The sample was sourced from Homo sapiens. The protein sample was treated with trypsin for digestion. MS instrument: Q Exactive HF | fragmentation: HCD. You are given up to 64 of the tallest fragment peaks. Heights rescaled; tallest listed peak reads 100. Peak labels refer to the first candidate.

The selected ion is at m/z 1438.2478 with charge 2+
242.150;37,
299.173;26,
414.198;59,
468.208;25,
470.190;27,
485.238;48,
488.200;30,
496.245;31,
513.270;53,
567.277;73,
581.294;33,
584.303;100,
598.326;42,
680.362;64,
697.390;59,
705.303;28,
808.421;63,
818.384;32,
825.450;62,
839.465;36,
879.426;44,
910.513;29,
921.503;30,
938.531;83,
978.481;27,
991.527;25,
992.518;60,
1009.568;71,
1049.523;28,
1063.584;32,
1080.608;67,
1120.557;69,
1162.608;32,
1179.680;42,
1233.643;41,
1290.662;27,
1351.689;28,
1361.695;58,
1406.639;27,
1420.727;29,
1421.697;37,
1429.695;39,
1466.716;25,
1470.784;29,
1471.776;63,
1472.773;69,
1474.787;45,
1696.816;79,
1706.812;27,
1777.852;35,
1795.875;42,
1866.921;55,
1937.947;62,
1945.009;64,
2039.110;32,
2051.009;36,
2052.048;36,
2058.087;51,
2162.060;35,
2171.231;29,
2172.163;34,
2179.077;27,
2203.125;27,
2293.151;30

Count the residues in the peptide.
27 residues.

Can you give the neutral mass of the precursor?
2874.481 Da. Working: subtract the proton mass 1.00728 from the m/z, then multiply by 2.

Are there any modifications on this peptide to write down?
No modifications to list.

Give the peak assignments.
y7 705.303
y8 818.384
y12 1351.689
y13 1466.716
y15 1696.816
y16 1795.875
y17 1866.921
y18 1937.947
y19 2051.009
y20 2179.077
b5 513.270
b6 584.303
b7 697.390
b8 825.450
b9 938.531
b10 1009.568
b11 1080.608
b12 1179.680
b18 1945.009
b19 2058.087
y16-H2O 1777.852
y20-NH3 2162.060
b5-NH3 496.245
b6-NH3 567.277
b7-NH3 680.362
b8-NH3 808.421
b9-NH3 921.503
b11-NH3 1063.584
prec-NH3^2+ 1429.695
int. IQ 242.150
int. NLA 299.173
int. ADNL 414.198

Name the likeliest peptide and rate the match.
VADNLAIQLAAVTEDKYEILQSVDDAA
How sure: secure
Competing matches: none found

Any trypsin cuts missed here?
Missed cleavage count: 1; located after K16.